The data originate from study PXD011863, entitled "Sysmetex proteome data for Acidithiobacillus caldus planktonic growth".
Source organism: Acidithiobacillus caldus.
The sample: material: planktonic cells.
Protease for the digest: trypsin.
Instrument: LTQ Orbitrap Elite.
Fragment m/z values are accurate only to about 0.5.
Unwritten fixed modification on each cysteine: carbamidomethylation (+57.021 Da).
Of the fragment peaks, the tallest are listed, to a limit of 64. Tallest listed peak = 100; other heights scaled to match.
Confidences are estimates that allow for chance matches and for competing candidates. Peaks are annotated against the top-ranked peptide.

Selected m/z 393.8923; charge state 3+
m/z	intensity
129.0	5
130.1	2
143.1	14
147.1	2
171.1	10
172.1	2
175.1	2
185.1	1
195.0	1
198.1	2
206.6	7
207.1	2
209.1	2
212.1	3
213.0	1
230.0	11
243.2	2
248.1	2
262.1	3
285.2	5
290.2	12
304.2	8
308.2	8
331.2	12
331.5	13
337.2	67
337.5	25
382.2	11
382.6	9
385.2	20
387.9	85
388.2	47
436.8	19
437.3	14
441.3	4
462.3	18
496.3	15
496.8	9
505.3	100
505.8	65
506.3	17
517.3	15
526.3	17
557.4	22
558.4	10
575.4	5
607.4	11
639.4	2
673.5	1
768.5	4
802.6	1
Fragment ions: y1-18 (129.0) | a2 (143.1) | b2 (171.1) | y3^2 (206.6) | b3-18 (290.2) | b3 (308.2) | y8^3 (337.2) | p-18^3 (387.9) | y7^2 (436.8) | y8-18^2 (496.3) | y8^2 (505.3) | b9^2 (517.3) | b5 (526.3) | b6 (639.4) | b7 (768.5)
Rank 1: AVHAFLEHKK (confidence 0.99)
Precursor mass error: -0.8 ppm
Explained intensity: 51%
Cleavages seen: 6 of 9
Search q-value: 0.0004
Observed mass: 1178.655 Da